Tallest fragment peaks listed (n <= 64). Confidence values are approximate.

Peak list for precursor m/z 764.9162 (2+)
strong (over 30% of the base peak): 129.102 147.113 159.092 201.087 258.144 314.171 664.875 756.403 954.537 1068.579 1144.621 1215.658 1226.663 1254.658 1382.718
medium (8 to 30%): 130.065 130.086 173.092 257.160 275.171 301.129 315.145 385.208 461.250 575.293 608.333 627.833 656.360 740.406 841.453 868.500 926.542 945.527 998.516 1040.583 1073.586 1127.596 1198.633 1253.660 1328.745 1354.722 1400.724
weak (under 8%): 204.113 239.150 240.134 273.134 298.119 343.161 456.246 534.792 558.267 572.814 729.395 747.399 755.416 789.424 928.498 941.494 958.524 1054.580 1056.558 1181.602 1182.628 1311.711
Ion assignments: {"y1": 147.113, "y2": 275.171, "y3": 461.250, "y4": 575.293, "y6": 789.424, "y7": 945.527, "y8": 1073.586, "y9": 1144.621, "y9(2+)": 572.814, "y10": 1215.658, "y10(2+)": 608.333, "y11": 1328.745, "y11(2+)": 664.875, "y12(2+)": 729.395, "b2": 201.087, "b3": 314.171, "b4": 385.208, "b5": 456.246, "b7": 740.406, "b8": 841.453, "b9": 954.537, "b10": 1068.579, "b10(2+)": 534.792, "b11": 1254.658, "b11(2+)": 627.833, "b12": 1382.718, "y1-18": 129.102, "y1-17": 130.086, "y2-18": 257.160, "y2-17": 258.144, "y4-17": 558.267, "y7-17": 928.498, "y8-17": 1056.558, "y9-17": 1127.596, "y10-17": 1198.633, "y11-17": 1311.711, "y11-17(2+)": 656.360, "a2": 173.092, "a9": 926.542, "a10": 1040.583, "a11": 1226.663, "a12": 1354.722, "precursor-17(2+)": 756.403, "internal NW-28": 273.134, "internal NW": 301.129, "internal WQ": 315.145, "W immonium": 159.092}
Match: AEIAAQRTINWQK
Conf.: secure, 99%
Modified residues: none
Molecular formula: C67H109N21O20
Mass error: +1.4 ppm
Share of listed intensity explained: 89%
Bonds covered: 12 of 12
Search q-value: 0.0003
Specificity: one end was not made by the enzyme

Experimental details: The proteins were cleaved with trypsin. Measured on Orbitrap Exploris 480 (HCD).